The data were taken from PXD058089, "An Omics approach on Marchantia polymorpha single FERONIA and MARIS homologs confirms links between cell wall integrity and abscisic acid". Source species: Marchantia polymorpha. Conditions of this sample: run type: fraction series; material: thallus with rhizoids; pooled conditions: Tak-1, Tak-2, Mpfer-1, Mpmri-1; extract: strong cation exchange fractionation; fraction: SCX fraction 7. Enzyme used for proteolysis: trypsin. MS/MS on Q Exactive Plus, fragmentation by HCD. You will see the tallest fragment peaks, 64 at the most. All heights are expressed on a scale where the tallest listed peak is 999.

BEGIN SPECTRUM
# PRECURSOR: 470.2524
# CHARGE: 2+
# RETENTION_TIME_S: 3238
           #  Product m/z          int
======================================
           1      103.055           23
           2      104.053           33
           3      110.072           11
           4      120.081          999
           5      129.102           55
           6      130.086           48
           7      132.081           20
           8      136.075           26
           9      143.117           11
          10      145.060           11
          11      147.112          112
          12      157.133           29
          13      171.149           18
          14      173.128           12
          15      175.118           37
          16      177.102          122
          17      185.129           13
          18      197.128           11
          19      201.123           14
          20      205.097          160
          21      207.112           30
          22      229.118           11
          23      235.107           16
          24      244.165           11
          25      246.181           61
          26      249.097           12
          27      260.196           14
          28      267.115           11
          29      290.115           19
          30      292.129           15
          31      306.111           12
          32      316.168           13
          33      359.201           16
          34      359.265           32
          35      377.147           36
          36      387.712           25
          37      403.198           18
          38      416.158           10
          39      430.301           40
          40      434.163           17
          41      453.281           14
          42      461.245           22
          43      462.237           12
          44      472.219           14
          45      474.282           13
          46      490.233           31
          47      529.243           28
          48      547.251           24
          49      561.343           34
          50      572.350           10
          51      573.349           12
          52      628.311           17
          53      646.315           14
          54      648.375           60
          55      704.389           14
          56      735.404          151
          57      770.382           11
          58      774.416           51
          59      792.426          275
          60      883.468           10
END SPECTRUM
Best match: FGSSMALVK [confident]
Chemical formula: C42H70N10O12S
Calculated mass: 938.4895 Da
Error: +0.8 ppm
Explained intensity: 82%
Cleavages seen: 8 of 8
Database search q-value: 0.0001
From protein: Glycolipid transfer protein domain-containing protein (AXG93_4332s1210, A0A176W3L3)
Residues: 81-89
Taxon: Marchantia polymorpha
Measured neutral mass: 938.490 Da
Annotated peaks: {"147.112": "y1+", "246.181": "y2+", "359.265": "y3+", "430.301": "y4+", "561.343": "y5+", "648.375": "y6+", "735.404": "y7+", "792.426": "y8+", "205.097": "b2+", "292.129": "b3+", "129.102": "y1-H2O+", "130.086": "y1-NH3+", "359.201": "y7-H2O++", "774.416": "y8-H2O+", "387.712": "y8-H2O++", "177.102": "a2+", "461.245": "p-H2O++", "145.060": "internal GS", "157.133": "internal AL-CO", "185.129": "internal AL", "290.115": "internal SMA", "306.111": "internal SSM", "316.168": "internal MAL", "377.147": "internal SSMA", "403.198": "internal SMAL", "104.053": "imm M", "120.081": "imm F"}